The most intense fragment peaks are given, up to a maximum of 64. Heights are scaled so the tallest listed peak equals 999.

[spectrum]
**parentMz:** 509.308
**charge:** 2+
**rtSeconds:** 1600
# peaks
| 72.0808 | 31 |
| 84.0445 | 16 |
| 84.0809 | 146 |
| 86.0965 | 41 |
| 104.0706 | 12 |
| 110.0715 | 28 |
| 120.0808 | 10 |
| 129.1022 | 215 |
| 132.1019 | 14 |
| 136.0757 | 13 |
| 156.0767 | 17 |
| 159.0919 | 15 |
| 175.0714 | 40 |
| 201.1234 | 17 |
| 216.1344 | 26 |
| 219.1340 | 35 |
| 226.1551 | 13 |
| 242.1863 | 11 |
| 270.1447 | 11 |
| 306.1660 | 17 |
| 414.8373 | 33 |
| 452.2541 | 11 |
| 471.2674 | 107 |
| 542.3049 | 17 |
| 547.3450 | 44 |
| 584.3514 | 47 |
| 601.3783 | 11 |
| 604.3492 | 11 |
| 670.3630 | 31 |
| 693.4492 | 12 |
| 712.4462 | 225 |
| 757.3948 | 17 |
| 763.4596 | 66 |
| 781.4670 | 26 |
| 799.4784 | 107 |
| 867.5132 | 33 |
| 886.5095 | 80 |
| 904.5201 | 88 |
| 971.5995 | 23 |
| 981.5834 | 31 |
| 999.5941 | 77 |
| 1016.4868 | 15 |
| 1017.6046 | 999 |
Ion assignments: [(84.08, "imm. K-NH3"), (86.10, "imm. L/I"), (132.10, "y1"), (201.12, "y2-H2O"), (219.13, "y2"), (306.17, "y3"), (471.27, "b4"), (547.35, "y5"), (584.35, "b5"), (712.45, "b6"), (781.47, "b7-H2O"), (799.48, "b7"), (886.51, "b8"), (1017.60, "precursor")]
ID: RAKDIKSSL
Confidence: 90%
Could also be: RNSLLKSSI (10%)
Elemental formula: C43H80N14O14
Cleavages seen: 5 of 8
Source protein: Kinesin-like protein KIF18A (KIF18A, Q8NI77)

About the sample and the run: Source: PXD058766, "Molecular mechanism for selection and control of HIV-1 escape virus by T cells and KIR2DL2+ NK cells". The study covers Homo sapiens and Human immunodeficiency virus 1. Sample details: strain: CD4.221-C*12:02; material: B lymphoblastoid cells; treatment: HIV-1 NL4-3 PolV472A infection; genotype: virus Pol V472A mutant; time: 3 days post infection; extract: HLA class I peptides (W6/32 immunoprecipitation); fraction: odd fraction pool. Peptides analyzed as is, no protease digest. Spectra were acquired on Q Exactive HF.